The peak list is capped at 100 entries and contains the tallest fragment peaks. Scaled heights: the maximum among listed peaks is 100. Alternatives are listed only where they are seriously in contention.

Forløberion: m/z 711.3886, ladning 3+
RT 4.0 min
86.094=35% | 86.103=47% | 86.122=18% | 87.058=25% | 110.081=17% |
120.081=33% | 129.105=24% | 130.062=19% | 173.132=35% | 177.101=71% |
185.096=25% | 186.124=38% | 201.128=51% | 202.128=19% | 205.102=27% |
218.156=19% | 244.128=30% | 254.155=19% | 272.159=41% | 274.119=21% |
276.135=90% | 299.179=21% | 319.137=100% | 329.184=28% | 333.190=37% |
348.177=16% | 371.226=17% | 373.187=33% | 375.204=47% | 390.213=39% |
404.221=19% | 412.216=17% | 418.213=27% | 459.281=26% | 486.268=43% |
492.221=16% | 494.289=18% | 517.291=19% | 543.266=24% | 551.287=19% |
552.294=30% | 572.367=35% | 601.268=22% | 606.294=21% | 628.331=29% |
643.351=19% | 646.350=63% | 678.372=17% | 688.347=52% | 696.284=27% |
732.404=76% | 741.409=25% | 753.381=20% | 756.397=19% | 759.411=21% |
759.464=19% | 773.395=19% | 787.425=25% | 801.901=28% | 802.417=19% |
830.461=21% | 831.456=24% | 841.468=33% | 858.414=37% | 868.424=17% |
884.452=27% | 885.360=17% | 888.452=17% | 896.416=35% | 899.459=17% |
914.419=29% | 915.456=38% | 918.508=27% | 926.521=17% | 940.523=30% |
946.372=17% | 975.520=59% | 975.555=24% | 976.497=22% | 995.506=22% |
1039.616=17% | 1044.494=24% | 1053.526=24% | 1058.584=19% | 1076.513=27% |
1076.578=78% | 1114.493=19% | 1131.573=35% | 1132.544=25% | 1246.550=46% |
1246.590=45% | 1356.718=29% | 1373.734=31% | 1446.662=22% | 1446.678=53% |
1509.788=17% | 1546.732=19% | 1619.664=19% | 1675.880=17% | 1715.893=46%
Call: FQVISALPSLTGSVC(cam)LLQAK (highly likely)
Molecular formula: C96H162N24O28S | Calculated mass: 2131.1711 Da | Share of listed intensity explained: 26% | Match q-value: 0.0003 | Measured neutral mass: 2131.144 Da | Order taken from the database: F1-Q2, I4-A6, P8-L10, S13-V14, L16-K20
Marked peaks: 276.135 = b2; 1076.578 = y10; 732.404 = y6; 646.350 = b6; 975.520 = y9; 375.204 = b3; 272.159 = ISA internal; 86.094 = imm. L/I; 572.367 = y5; 373.187 = VC(cam)L internal; 120.081 = imm. F; 1373.734 = y13; 244.128 = GSV internal; 1356.718 = y13-NH3; 329.184 = y3-NH3; 918.508 = y8; 1058.584 = y10-H2O; 371.226 = VISA internal; 678.372 = y13-H2O²⁺

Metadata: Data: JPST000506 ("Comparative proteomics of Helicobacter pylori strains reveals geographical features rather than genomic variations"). Conditions of this sample: organism: Helicobacter pylori. Enzymatic digestion was performed using trypsin.